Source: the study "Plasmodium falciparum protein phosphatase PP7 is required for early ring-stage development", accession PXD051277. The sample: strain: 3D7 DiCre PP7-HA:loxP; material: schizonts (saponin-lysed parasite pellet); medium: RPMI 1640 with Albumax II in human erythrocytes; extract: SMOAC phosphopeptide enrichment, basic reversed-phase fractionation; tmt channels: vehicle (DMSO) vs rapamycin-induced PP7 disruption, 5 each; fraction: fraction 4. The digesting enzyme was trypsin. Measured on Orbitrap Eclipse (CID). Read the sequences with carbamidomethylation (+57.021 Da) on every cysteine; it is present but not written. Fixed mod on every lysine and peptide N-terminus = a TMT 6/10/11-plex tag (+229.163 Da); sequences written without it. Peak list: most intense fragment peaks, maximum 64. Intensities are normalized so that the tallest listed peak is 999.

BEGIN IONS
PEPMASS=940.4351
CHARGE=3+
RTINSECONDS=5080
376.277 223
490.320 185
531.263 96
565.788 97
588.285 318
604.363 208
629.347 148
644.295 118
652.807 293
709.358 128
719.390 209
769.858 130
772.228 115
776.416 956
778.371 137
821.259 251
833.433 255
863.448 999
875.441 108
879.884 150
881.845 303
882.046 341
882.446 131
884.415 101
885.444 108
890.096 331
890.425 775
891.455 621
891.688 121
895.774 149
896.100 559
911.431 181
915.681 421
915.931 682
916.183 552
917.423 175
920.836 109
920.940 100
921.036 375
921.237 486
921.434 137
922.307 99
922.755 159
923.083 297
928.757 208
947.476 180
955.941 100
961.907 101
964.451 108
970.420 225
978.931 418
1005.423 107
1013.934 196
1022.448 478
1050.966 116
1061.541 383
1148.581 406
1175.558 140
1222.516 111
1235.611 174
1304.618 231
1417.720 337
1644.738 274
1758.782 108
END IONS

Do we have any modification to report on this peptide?
Affirmative: phosphorylation on S11.

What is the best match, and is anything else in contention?
GNDLFSPTSSS(ph)IENNNNDNNK - 0.90; or GNDLFSPTSS(ph)SIENNNNDNNK - 0.10
These differ only in where the modification sits.

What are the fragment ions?
376.277 -> y1 | 490.320 -> y2 | 531.263 -> y7 2+ | 588.285 -> y8 2+ | 604.363 -> y3 | 629.347 -> b4 | 644.295 -> y9-NH3 2+ | 652.807 -> y9 2+ | 719.390 -> y4 | 776.416 -> b5 | 833.433 -> y5 | 863.448 -> b6 | 879.884 -> y13 2+ | 947.476 -> y6 | 970.420 -> y15-NH3 2+ | 978.931 -> y15 2+ | 1013.934 -> y16-NH3 2+ | 1022.448 -> y16 2+ | 1061.541 -> b8 | 1148.581 -> b9 | 1175.558 -> y8 | 1235.611 -> b10 | 1417.720 -> b12-H3PO4 | 1644.738 -> b13 | 1758.782 -> b14

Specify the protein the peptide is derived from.
RNA helicase (PF3D7_1459000, Q8IKP1), residues 293 to 313.

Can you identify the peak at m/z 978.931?
Peak at m/z 978.931, assigned y15 2+: the last 15 residues (PTSSSIENNNNDNNK), charge 2+.